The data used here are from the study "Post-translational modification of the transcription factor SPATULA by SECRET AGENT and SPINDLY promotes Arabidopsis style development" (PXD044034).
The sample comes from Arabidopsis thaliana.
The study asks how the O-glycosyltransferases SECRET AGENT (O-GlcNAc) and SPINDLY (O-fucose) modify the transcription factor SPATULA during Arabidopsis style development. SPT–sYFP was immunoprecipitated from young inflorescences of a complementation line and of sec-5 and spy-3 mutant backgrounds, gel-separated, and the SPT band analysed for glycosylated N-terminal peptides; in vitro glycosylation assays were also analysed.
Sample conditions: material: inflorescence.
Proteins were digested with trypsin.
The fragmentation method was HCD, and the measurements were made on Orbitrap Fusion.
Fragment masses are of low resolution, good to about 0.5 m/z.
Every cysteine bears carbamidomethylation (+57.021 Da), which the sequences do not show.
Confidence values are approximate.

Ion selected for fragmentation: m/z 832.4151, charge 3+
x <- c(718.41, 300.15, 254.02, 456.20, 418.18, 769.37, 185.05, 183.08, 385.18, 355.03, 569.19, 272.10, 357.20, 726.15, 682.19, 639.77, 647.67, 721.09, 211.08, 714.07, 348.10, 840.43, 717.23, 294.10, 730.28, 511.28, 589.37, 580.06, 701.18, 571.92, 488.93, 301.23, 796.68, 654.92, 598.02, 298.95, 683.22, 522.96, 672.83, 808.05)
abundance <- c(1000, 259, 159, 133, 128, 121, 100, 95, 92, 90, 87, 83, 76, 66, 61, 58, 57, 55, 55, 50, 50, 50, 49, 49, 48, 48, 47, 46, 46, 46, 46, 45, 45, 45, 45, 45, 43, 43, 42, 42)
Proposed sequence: SSPLPSYYSPATTTTTASLIGVHGS
Estimated probability: 90%
Modifications: none
Chemical formula: C110H171N27O39
Theoretical neutral mass: 2494.2227 Da
Matched intensity: 55%
Bonds covered: 6 of 24
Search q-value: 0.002
Precursor neutral mass: 2494.223 Da
Order taken from the database: S1-P3, P5-T16, S18-I20, G21-V22, H23-S25
Fragment assignments: b14-H2O++ 718.41 | y3+ 300.15 | b3-H2O+ 254.02 | y5+ 456.20 | y8+ 769.37 | b4+ 385.18 | y6+ or b6+ 569.19 | b3+ 272.10 | a4+ 357.20 | y9+ 840.43